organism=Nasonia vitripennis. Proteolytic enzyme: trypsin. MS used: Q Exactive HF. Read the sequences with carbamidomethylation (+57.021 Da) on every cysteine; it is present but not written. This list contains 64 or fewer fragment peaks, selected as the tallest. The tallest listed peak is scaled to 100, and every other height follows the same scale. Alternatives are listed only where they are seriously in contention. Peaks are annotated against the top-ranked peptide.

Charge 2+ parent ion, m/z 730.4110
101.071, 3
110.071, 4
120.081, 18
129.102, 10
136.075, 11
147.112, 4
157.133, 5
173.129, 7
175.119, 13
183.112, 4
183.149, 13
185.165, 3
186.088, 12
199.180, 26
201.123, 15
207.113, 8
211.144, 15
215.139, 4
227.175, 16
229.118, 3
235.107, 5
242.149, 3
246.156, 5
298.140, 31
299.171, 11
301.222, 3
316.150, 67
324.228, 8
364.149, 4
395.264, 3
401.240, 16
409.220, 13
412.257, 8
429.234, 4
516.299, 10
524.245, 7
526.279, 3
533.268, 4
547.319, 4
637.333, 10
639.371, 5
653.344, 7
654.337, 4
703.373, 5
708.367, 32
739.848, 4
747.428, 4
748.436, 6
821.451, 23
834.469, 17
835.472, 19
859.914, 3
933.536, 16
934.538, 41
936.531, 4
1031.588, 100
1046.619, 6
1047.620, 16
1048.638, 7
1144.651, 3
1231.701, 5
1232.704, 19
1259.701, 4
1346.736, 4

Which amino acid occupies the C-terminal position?
Arginine, symbol R.

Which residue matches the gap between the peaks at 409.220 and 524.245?
A gap of 115.025 fits aspartate (D), residue mass 115.027.

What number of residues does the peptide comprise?
Length: 13 residues.

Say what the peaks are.
mz,ion
175.12,y1
409.22,y3
524.25,y4
637.33,y5
708.37,y6
821.45,y7
934.54,y8
1031.59,y9
516.30,y9++
1259.70,y11
1346.74,y12
201.12,b2
316.15,b3
429.23,b4
639.37,b6
183.11,b2-H2O
298.14,b3-H2O
173.13,a2
401.24,a4
183.15,internal-LP-CO
207.11,internal-SF-CO
211.14,internal-LP
229.12,internal-DL
235.11,internal-SF
324.23,internal-LPL
395.26,internal-PLIA
120.08,immonium F

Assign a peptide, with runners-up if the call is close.
LSDLPLIAIDSFR
Probability: 0.99
Probable second peptide in the scan: LIGQIVSSITASLR/2 at m/z 729.44, with b2 227.18, b4 412.26, y5 547.32, y8 834.47, y9 933.54, y10 1046.62, y12 1231.70